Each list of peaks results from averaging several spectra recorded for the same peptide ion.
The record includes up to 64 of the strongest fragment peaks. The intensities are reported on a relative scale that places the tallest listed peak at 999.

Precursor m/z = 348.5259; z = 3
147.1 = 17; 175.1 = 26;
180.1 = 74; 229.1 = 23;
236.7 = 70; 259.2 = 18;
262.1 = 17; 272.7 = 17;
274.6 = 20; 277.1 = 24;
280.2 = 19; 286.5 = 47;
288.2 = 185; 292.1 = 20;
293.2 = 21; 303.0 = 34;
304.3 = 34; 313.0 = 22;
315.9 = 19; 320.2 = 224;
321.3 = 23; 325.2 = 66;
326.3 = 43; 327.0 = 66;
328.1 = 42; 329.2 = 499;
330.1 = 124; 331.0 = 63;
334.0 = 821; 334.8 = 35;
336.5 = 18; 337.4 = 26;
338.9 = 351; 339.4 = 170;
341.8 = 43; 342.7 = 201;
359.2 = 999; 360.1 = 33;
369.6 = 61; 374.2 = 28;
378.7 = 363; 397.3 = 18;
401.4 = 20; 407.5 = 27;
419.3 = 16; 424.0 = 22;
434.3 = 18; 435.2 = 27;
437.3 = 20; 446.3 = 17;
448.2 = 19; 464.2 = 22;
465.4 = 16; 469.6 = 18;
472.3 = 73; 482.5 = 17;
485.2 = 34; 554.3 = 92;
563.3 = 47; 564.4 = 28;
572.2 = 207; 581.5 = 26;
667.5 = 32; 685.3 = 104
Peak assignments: y(1)+ = 175.1; y(4)++ = 236.7; y(2)+ = 288.2; parent-H2O+++ = 342.7; y(3)+ = 359.2; y(3)+ isotope = 360.1; b(7)++ = 378.7; b(8)++ = 435.2; y(4)+ = 472.3; b(4)+ = 485.2; b(5)-H2O+ = 554.3; b(5)+ = 572.2; b(6)+ = 685.3
Top hit: SHPYSIALR
P(correct): 0.99
Formula: C47H74N14O13; Calculated mass: 1042.5560 Da; Share of listed intensity explained: 41%; Species: Schizosaccharomyces pombe; Order not shown by the fragments: S1-Y4

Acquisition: Derived from Schizosaccharomyces pombe. Tandem mass spectra were obtained by CID. Fragment m/z values are accurate only to about 0.5.